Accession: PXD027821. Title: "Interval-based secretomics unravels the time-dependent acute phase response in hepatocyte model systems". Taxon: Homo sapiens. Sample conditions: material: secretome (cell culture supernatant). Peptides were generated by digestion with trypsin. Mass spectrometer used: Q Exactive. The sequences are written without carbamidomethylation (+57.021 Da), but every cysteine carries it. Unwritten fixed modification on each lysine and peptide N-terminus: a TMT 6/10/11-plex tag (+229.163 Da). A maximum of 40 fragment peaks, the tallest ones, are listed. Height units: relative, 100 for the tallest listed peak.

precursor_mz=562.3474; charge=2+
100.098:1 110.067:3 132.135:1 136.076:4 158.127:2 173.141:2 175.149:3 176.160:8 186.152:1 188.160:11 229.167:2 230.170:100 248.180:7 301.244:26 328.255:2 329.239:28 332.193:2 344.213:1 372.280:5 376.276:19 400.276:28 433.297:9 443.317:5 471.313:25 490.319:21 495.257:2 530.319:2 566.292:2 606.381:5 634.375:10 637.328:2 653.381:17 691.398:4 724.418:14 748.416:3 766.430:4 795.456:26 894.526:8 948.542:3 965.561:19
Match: VAAYGGK [confident]
PTMs: only the fixed ones; Molecular formula: C46[13C]8H88N10[15N]2O13; Monoisotopic mass: 1122.6803 Da; Share of listed intensity explained: 80%; Bond coverage: 6 of 6; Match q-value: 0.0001; Protein's organism: Homo sapiens; Order taken from the database: none
Fragment annotation:
- Y immonium, 136.076
- intact tag, 230.170
- a1, 301.244
- b1, 329.239
- a2, 372.280
- y1, 376.276
- b2, 400.276
- y2, 433.297
- a3, 443.317
- b3, 471.313
- y3, 490.319
- a4, 606.381
- b4, 634.375
- y4, 653.381
- b5, 691.398
- y5, 724.418
- b6, 748.416
- y6, 795.456